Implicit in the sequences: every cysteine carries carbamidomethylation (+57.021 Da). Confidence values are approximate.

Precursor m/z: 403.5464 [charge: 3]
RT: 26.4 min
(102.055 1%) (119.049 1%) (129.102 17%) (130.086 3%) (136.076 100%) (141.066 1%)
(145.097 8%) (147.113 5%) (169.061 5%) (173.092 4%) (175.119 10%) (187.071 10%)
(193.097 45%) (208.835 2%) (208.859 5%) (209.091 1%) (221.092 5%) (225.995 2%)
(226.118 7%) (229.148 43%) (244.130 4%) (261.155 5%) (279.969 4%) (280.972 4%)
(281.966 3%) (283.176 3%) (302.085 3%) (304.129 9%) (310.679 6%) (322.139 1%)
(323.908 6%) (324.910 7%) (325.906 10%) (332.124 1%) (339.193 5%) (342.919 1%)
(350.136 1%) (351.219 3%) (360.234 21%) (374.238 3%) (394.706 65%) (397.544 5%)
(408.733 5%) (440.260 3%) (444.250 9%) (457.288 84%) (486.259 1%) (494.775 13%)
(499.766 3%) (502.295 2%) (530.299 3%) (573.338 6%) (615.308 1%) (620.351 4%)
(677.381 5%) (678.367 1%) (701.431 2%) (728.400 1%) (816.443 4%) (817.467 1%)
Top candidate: GYTADKAQINK
Conf.: 99%
Mass error: -1.9 ppm
Matched intensity: 41%
Bonds covered: 9 of 10
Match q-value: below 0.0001
Precursor neutral mass: 1207.617 Da
Assigned peaks:
147.113 → y1
261.155 → y2
374.238 → y3
502.295 → y4
573.338 → y5
701.431 → y6
351.219 → y6^2
408.733 → y7^2
444.250 → y8^2
494.775 → y9^2
221.092 → b2
322.139 → b3
129.102 → y1-18
130.086 → y1-17
244.130 → y2-17
486.259 → y9-17^2
304.129 → b3-18
193.097 → a2
397.544 → precursor-18^3
136.076 → Y immonium

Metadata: The sample: organism: Liquorilactobacillus hordei; strain: TMW 1.1822; material: whole culture cells; treatment: none (single culture); time: 10 hour; medium: water kefir medium. The proteins had been digested by trypsin. Acquired on Q Exactive HF with HCD.